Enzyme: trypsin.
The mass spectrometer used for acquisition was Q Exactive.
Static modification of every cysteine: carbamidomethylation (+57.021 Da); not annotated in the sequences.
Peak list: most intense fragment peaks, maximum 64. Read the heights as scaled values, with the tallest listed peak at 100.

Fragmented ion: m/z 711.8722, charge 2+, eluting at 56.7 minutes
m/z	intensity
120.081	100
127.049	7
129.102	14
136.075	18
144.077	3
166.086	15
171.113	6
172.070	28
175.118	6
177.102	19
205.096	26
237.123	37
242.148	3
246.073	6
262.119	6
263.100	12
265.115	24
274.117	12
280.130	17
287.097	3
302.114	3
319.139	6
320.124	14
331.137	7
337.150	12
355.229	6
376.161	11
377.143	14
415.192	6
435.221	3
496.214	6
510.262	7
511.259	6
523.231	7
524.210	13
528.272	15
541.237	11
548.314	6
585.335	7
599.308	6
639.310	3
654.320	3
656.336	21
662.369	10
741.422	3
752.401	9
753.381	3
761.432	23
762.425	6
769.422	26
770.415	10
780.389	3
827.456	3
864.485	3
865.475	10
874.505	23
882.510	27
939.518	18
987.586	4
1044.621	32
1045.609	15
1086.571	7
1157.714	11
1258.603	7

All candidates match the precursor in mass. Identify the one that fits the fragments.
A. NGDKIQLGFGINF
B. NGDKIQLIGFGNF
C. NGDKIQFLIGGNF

Result: B, NGDKIQLIGFGNF. b and y ions matched to peaks: 9 for A, 13 for B and 8 for C.

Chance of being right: 99%
Fragment matches: 166.086 [y1] | 280.130 [y2] | 337.150 [y3] | 541.237 [y5] | 654.320 [y6] | 172.070 [b2] | 287.097 [b3] | 415.192 [b4] | 528.272 [b5] | 656.336 [b6] | 769.422 [b7] | 882.510 [b8] | 939.518 [b9] | 262.119 [y2-H2O] | 263.100 [y2-NH3] | 319.139 [y3-H2O] | 320.124 [y3-NH3] | 524.210 [y5-NH3] | 510.262 [b5-H2O] | 511.259 [b5-NH3] | 639.310 [b6-NH3] | 752.401 [b7-NH3] | 864.485 [b8-H2O] | 865.475 [b8-NH3] | 144.077 [a2] | 741.422 [a7] | 171.113 [internal IG] | 177.102 [internal GF-CO] | 205.096 [internal GF] | 242.148 [internal IQ] | 376.161 [internal GFGN] | 120.081 [immonium F]